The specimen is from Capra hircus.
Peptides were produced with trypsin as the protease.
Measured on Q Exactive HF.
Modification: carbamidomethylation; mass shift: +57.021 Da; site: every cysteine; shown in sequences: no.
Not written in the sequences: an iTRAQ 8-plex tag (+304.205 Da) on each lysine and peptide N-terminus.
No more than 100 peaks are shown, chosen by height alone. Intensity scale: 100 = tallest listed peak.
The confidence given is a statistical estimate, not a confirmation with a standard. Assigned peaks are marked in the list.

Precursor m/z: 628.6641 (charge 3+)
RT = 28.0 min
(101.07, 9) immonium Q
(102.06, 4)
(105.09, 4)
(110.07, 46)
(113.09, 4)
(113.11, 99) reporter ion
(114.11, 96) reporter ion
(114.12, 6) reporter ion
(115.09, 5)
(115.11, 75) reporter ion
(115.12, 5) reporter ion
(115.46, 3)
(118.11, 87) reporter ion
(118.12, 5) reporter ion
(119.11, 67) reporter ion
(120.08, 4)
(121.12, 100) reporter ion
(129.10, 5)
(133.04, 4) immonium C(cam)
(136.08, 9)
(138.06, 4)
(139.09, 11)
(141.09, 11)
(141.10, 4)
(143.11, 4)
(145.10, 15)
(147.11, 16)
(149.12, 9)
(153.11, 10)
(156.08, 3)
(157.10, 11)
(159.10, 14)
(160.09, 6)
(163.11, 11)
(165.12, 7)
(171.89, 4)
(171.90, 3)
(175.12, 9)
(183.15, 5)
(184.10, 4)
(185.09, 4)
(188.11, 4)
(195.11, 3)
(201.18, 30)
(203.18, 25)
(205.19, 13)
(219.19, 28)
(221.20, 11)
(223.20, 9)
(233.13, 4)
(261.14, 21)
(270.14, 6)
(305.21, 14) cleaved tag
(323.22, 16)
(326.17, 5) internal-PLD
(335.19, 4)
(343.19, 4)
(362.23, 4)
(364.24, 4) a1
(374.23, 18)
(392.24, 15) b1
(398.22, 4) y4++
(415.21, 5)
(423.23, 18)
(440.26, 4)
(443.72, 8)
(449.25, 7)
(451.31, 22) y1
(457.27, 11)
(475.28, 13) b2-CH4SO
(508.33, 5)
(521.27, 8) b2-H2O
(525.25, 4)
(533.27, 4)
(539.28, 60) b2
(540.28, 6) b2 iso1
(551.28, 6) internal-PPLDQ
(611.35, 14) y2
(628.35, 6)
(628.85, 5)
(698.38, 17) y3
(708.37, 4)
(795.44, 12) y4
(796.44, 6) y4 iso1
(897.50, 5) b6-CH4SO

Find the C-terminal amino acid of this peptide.
Lysine (K).

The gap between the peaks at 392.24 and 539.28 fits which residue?
gap=147.04; residue=methionine (M) with oxidation; residue mass=147.04

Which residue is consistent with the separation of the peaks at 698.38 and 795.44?
It works out to 97.06, which fits proline (P) (residue mass 97.05).

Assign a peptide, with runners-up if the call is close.
SM(+15.99)PPLDQPSCK, probability 99%